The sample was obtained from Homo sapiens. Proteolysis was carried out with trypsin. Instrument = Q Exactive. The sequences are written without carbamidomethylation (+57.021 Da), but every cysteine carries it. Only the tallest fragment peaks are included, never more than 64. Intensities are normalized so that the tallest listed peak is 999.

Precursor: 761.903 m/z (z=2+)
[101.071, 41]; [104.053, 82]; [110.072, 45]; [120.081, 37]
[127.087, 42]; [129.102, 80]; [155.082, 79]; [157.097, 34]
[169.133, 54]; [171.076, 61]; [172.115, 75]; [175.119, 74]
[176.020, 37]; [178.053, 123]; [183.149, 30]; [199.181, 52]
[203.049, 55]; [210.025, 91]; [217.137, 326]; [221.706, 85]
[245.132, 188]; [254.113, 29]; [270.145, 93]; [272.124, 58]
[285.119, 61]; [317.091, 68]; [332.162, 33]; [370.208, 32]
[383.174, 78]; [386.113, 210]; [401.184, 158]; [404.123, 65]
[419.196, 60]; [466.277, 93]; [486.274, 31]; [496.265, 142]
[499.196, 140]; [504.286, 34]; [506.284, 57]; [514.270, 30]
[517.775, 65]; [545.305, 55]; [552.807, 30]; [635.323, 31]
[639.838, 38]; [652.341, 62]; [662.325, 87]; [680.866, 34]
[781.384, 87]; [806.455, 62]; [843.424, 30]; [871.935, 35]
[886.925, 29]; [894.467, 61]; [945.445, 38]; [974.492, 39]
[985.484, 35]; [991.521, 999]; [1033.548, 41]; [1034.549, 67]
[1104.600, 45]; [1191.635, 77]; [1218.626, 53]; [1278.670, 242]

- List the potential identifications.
  MISSLPIEADKYR
Confidence: 99%

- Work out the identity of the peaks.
  104.053	imm. M
175.119	y1
217.137	a2
245.132	b2
332.162	b3
401.184	b4-H2O
419.196	b4
466.277	y3
496.265	y8 2+
514.270	b5-H2O
552.807	y9 2+
639.838	y11 2+
652.341	y5
781.384	y6
894.467	y7
974.492	y8-NH3
991.521	y8
1104.600	y9
1191.635	y10
1278.670	y11

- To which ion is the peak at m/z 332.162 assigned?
  Ion: b3. m/z: 332.162. Corresponds to the first 3 residues (MIS), charge 1+.

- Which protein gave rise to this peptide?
  Collagen alpha-6(VI) chain (COL6A6, A6NMZ7), residues 53 to 65.

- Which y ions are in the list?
  y1, y3, y5, y6, y7, y8, y9, y10 and y11.

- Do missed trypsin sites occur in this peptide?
  The sequence shows 1: after K11.